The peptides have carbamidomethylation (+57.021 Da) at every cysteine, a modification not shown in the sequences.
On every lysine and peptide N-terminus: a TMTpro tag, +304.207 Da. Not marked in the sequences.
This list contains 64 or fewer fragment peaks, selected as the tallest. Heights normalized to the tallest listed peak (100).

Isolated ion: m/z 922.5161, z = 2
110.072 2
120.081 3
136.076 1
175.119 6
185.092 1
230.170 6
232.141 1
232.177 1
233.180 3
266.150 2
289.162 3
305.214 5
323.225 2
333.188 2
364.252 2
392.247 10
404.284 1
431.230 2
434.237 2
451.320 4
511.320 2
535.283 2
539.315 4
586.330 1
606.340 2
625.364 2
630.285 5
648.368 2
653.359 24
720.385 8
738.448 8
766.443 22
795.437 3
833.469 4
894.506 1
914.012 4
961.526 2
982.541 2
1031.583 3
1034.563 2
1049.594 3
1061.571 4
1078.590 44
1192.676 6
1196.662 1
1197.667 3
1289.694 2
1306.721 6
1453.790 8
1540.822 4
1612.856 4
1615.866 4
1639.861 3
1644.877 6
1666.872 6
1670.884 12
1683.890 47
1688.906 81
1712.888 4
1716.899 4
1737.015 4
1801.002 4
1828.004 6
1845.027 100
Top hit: SFNIPSVFLTTTGR (0.99)
PTMs: only the fixed ones | Monoisotopic mass: 1843.0164 Da | Explained intensity: 31% | Cleavages seen: 12 of 13 | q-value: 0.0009 | Protein's organism: Python bivittatus | Residues the ladder does not order: P5-S6
Peaks accounted for: 120.081 -> imm F; 175.119 -> y1+; 232.141 -> y2+; 305.214 -> tag ion; 333.188 -> y3+; 364.252 -> a1+; 392.247 -> b1+; 431.230 -> PSVF internal; 434.237 -> y4+; 511.320 -> a2+; 535.283 -> y5+; 539.315 -> b2+; 625.364 -> a3+; 648.368 -> y6+; 653.359 -> b3+; 738.448 -> a4+; 766.443 -> b4+; 795.437 -> y7+; 894.506 -> y8+; 914.012 -> precursor-NH3++; 1031.583 -> b7-H2O+; 1049.594 -> b7+; 1061.571 -> y10-NH3+; 1078.590 -> y10+; 1196.662 -> b8+

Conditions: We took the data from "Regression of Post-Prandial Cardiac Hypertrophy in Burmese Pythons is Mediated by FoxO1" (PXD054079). The biological material was derived from Python bivittatus. Sample conditions: material: heart ventricle tissue; mixed: pooled feeding timepoints (TMT multiplex). Cleavage enzyme: trypsin. Mass spectrometer used: Q Exactive HF-X. The software merged each recognised isotope cluster into one peak at charge 1.